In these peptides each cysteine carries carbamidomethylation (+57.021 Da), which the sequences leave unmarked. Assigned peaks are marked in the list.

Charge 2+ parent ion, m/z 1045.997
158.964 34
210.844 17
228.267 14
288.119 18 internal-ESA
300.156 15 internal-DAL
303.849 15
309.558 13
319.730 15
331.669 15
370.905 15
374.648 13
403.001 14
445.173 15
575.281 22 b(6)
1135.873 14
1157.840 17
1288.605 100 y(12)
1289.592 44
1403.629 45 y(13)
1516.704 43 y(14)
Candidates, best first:
#1 FGADALLDPESAGNLTEDQK	0.60

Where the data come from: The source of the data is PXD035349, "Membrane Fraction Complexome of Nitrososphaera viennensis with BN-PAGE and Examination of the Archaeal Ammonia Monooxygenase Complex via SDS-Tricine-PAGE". The biological source of the sample is Nitrososphaera viennensis EN76. The digesting enzyme was trypsin. The mass spectrometer used for acquisition was Q Exactive HF. Fragment m/z values are singly charged equivalents where a charge could be assigned, and as recorded otherwise.